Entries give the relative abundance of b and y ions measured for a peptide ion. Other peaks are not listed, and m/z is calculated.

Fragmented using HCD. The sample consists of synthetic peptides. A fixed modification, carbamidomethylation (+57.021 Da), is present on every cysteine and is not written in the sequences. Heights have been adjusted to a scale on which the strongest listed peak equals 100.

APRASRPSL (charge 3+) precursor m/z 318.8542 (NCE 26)
132.102 3 y1
219.134 1 y2
316.187 1 y3
320.188 3 b6(2+)
393.733 5 y7(2+)
412.230 10 b8(2+)
442.259 100 y8(2+)
472.288 1 y4
559.320 1 y5
630.357 2 y6

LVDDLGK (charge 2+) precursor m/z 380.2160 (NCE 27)
147.113 6 y1
204.134 28 y2
213.160 13 b2
317.218 29 y3
323.674 1 y6(2+)
328.187 1 b3
432.245 14 y4
443.214 2 b4
547.272 100 y5
646.341 54 y6

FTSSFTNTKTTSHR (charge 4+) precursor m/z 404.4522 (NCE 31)
175.119 34 y1
200.109 4 y3(2+)
249.123 21 b2
312.178 9 y2
336.155 3 b3
365.204 8 y6(2+)
399.210 23 y3
415.728 15 y7(2+)
423.187 3 b4
472.749 31 y8(2+)
500.258 32 y4
523.273 71 y9(2+)
558.272 14 b10(2+)
596.807 49 y10(2+)
601.305 100 y5
640.323 46 y11(2+)
683.839 13 y12(2+)
729.400 32 y6
830.448 21 y7
944.491 14 y8
1045.538 6 y9

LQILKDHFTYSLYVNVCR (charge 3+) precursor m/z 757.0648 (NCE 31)
175.119 8 y1
242.150 100 b2
335.150 7 y2
355.234 21 b3
405.700 1 y6(2+)
424.753 4 b7(2+)
434.218 8 y3
468.318 2 b4
498.287 4 b8(2+)
548.261 46 y4
548.811 7 b9(2+)
630.343 6 b10(2+)
647.329 62 y5
673.859 9 b11(2+)
711.440 2 b6
730.401 5 b12(2+)
779.877 4 y12(2+)
810.393 89 y6
811.932 1 b13(2+)
848.499 9 b7
901.438 7 y14(2+)
923.477 26 y7
957.980 12 y15(2+)
995.567 3 b8
1010.509 47 y8
1014.522 19 y16(2+)
1078.552 2 y17(2+)
1096.615 3 b9
1173.572 23 y9
1259.678 1 b10
1274.620 19 y10
1421.688 5 y11

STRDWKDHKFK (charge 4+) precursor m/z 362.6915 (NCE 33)
147.113 39 y1
189.087 7 b2
280.171 30 y4(2+)
294.181 34 y2
337.685 6 y5(2+)
345.188 19 b3
401.732 4 y6(2+)
420.560 2 y9(3+)
422.276 16 y3
445.212 13 b7(2+)
454.242 2 y10(3+)
460.215 100 b4
494.772 2 y7(2+)
513.741 4 b8(2+)
646.294 6 b5
674.362 13 y5
774.389 3 b6
889.416 2 b7

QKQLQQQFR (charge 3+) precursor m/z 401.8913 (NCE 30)
175.119 100 y1
225.627 3 y3(2+)
257.161 6 b2
322.187 73 y2
385.219 26 b3
450.246 93 y3
498.303 18 b4
578.305 96 y4
626.362 5 b5
706.363 33 y5
819.447 15 y6
947.506 6 y7